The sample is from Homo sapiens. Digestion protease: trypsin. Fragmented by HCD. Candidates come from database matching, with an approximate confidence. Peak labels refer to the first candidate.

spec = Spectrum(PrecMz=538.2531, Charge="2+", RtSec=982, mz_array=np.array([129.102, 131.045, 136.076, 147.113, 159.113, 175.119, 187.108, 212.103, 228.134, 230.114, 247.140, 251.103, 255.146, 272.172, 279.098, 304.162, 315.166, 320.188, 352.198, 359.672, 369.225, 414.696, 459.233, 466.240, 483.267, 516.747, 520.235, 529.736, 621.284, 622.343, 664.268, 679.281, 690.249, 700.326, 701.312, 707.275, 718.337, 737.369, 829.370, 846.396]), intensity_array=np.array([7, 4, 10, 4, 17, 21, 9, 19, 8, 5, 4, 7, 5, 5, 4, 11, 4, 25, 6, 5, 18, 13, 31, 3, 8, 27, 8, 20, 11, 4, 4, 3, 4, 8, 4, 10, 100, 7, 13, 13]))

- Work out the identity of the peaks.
  175.119 (y1) | 304.162 (y2) | 520.235 (y4) | 621.284 (y5) | 718.337 (y6) | 359.672 (y6 2+) | 846.396 (y7) | 131.045 (b1) | 230.114 (b2) | 700.326 (y6-H2O) | 701.312 (y6-NH3) | 829.370 (y7-NH3) | 414.696 (y7-H2O 2+) | 212.103 (b2-H2O) | 529.736 (p-NH3 2+) | 228.134 (internal VQ)

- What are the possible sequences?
  [Carbamyl]-SVQPTSEER - 99%

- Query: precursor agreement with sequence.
  m/z (calc) = 538.2544; error = -2.3 ppm.

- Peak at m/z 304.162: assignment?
  At m/z 304.162 the ion is y2, which denotes the last 2 residues (ER), charge 1+.

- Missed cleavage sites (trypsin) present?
  None were missed.